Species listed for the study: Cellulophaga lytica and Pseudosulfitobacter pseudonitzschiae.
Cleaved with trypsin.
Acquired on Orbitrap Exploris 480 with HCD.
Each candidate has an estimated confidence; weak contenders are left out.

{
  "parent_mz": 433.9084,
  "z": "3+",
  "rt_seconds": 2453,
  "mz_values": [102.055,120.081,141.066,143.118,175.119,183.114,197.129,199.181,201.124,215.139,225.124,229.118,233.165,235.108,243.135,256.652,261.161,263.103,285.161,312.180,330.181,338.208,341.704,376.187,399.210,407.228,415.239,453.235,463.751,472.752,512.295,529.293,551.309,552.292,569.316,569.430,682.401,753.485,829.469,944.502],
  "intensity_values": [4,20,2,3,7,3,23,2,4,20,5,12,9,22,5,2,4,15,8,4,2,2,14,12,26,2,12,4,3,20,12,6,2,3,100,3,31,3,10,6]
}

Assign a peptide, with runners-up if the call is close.
ELLDFLGLSHR (very strong)

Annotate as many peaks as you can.
175.12 is y_1 +R | 312.18 is y_2 +H | 399.21 is y_3 +S | 512.30 is y_4 +L | 256.65 is y_4 2+ | 569.32 is y_5 +G | 285.16 is y_5 2+ | 682.40 is y_6 +L | 341.70 is y_6 2+ | 829.47 is y_7 +F | 415.24 is y_7 2+ | 944.50 is y_8 +D | 472.75 is y_8 2+ | 529.29 is y_9 2+ +L | 243.14 is b_2 +EL | 551.31 is y_5-H2O | 552.29 is y_5-NH3 | 463.75 is y_8-H2O 2+ | 225.12 is b_2-H2O | 338.21 is b_3-H2O | 453.24 is b_4-H2O | 102.06 is a_1 | 215.14 is a_2 | 183.11 is internal LS-H2O | 201.12 is internal LS | 229.12 is internal LD | 233.17 is internal FL-CO | 235.11 is internal DF-CO | 261.16 is internal FL | 263.10 is internal DF | 376.19 is internal LDF | 120.08 is F immonium

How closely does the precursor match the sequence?
The calculated value is m/z 433.9067, and the resulting error is +3.9 ppm.

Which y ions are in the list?
y1, y2, y3, y4, y5, y6, y7, y8 and y9.

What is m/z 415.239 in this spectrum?
The m/z 415.239 peak is y_7 2+, meaning the last 7 residues (FLGLSHR), charge 2+.

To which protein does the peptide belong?
Phosphonate-transporting ATPase (Celly_3006, F0RCU1, Cellulophaga lytica), residues 123 to 133.